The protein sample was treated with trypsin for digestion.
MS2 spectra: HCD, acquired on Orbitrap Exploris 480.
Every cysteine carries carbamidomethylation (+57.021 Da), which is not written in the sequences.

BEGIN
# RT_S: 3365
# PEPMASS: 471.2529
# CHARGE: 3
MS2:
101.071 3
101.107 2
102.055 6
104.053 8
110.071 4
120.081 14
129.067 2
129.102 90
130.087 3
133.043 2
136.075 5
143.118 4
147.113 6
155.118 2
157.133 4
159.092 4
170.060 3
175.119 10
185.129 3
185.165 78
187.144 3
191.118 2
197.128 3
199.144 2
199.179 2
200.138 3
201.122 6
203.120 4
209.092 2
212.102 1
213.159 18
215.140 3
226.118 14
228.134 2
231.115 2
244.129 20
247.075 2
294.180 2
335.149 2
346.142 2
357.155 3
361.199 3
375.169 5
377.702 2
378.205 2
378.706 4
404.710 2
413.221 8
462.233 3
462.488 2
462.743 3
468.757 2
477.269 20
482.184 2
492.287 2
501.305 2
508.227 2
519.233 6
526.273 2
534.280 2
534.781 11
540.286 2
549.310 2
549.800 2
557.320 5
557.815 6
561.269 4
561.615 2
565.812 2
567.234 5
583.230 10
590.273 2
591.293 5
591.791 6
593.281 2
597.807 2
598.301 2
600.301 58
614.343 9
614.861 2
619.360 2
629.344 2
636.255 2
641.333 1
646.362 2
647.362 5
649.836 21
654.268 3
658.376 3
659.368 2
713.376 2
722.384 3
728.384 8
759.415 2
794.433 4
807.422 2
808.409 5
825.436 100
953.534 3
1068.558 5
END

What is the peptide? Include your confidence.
{"LVMDKPNGPVWR": 0.99}

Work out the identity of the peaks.
825.436 → y7
185.165 → a2
600.301 → y10^2
649.836 → y11^2
244.129 → internal DK
477.269 → y8^2
213.159 → b2
534.781 → y9^2
175.119 → y1
614.343 → y5
728.384 → y6
104.053 → Imm-M
413.221 → y7^2
591.791 → y10-NH3^2
591.293 → y10-H2O^2
808.409 → y7-NH3
375.169 → internal MDK
557.320 → y4
1068.558 → y9
203.120 → internal VM-CO
159.092 → Imm-W
953.534 → y8
361.199 → y2
197.128 → internal PV
247.075 → internal MD
526.273 → y9-NH3^2
468.757 → y8-NH3^2
346.142 → internal VMD
231.115 → internal VM
404.710 → y7-NH3^2
101.107 → Imm-K
212.102 → internal PN

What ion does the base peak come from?
The identity of the m/z 825.436 peak is y7: the last 7 residues (PNGPVWR), charge 1+.

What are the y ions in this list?
y1, y2, y4, y5, y6, y7, y8, y9, y10 and y11.

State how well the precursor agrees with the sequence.
theoretical_mz=471.2553; error=-5.2 ppm.

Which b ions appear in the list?
b2.